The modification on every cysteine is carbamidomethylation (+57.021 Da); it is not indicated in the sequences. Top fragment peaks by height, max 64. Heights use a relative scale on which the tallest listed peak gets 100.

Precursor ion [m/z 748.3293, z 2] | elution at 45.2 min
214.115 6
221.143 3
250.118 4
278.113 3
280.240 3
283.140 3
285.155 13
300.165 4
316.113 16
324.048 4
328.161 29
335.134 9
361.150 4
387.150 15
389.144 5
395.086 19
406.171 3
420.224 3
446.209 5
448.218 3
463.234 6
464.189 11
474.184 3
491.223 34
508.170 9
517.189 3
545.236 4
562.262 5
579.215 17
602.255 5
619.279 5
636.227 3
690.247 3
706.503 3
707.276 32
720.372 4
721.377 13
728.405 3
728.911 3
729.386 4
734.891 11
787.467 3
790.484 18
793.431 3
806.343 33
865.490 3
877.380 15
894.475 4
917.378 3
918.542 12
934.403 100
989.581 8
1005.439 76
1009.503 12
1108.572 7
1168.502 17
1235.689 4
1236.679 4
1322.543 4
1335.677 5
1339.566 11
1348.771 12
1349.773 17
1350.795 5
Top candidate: [+43.0058]-LGNYAGAVQDCER [high]
Formula: C60H94N20O23S
Bond coverage: 9 of 12
Protein's organism: Homo sapiens
Marked peaks:
214.115 6 unknown
221.143 3 unknown
250.118 4 int NY-CO
278.113 3 int NY
280.240 3 unknown
283.140 3 unknown
285.155 13 unknown
300.165 4 a(3)
316.113 16 unknown
324.048 4 unknown
328.161 29 b(3)
335.134 9 int GNY
361.150 4 unknown
387.150 15 unknown
389.144 5 unknown
395.086 19 unknown
406.171 3 int GNYA
420.224 3 unknown
446.209 5 unknown
448.218 3 unknown
463.234 6 unknown
464.189 11 y(3)
474.184 3 unknown
491.223 34 b(4)
508.170 9 unknown
517.189 3 unknown
545.236 4 b(5)-NH3
562.262 5 b(5)
579.215 17 y(4)
602.255 5 b(6)-NH3
619.279 5 b(6)
636.227 3 unknown
690.247 3 y(5)-NH3
706.503 3 unknown
707.276 32 y(5)
720.372 4 unknown
721.377 13 unknown
728.405 3 unknown
728.911 3 unknown
729.386 4 unknown
734.891 11 unknown
787.467 3 unknown
790.484 18 unknown
793.431 3 unknown
806.343 33 y(6)
865.490 3 unknown
877.380 15 y(7)
894.475 4 unknown
917.378 3 y(8)-NH3
918.542 12 unknown
934.403 100 y(8)
989.581 8 unknown
1005.439 76 y(9)
1009.503 12 unknown
1108.572 7 unknown
1168.502 17 y(10)
1235.689 4 unknown
1236.679 4 unknown
1322.543 4 y(12)-NH3
1335.677 5 unknown
1339.566 11 y(12)
1348.771 12 unknown
1349.773 17 unknown
1350.795 5 unknown

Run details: Sample species: Homo sapiens. Sample details: strain: BT-474; material: cultured breast cancer cells; extract: full proteome, hydrophilic strong anion exchange fractionation; fraction: 12. Proteins were digested with trypsin. Fragment ions were generated by HCD.